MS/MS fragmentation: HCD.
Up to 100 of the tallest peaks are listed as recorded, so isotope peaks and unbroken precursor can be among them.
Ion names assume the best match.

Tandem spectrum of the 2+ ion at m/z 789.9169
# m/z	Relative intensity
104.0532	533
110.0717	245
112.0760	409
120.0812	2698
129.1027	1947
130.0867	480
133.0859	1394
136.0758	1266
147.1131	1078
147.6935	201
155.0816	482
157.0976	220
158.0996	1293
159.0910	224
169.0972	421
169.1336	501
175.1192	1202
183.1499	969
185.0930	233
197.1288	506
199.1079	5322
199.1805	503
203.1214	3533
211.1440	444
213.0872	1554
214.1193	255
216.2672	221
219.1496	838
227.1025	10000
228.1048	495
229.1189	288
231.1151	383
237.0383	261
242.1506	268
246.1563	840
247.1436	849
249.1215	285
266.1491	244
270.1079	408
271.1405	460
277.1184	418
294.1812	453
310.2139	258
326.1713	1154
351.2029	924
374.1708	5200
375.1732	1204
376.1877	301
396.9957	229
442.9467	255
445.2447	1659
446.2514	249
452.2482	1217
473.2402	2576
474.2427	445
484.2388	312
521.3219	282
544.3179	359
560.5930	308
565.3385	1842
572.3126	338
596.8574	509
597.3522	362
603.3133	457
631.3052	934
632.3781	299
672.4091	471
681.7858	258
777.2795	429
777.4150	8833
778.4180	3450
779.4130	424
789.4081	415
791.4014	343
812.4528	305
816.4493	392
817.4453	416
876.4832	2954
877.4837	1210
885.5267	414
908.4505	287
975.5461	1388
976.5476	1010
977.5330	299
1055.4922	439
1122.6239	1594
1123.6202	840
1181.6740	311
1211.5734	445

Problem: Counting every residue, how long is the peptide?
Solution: It has 14 residues.

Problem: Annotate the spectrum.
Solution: 104.0532 (imm. M), 120.0812 (imm. F), 129.1027 (y1-H2O), 130.0867 (y1-NH3), 147.1131 (y1), 203.1214 (a2), 231.1151 (b2), 294.1812 (y2), 326.1713 (int VPE), 351.2029 (y3), 374.1708 (int PEF), 375.1732 (int PEF isotope), 376.1877 (int EFV), 452.2482 (y4), 473.2402 (int VPEF), 474.2427 (int VPEF isotope), 484.2388 (int PDLTG), 565.3385 (y5), 572.3126 (int PEFVV), 631.3052 (int PDLTGF), 777.4150 (y7), 778.4180 (y7 isotope), 876.4832 (y8), 877.4837 (y8 isotope), 975.5461 (y9), 976.5476 (y9 isotope), 1122.6239 (y10), 1123.6202 (y10 isotope)

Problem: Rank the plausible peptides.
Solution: MVPEFVVPDLTGFK
Chance of being right: 99%

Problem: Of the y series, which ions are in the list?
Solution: y1, y2, y3, y4, y5, y7, y8, y9 and y10.

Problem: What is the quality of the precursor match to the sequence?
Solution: Calculation gives m/z 789.9155, hence an error of +1.8 ppm.

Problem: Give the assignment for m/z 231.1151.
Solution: The ion b2 gives the peak at m/z 231.1151; it corresponds to the first 2 residues (MV), charge 1+.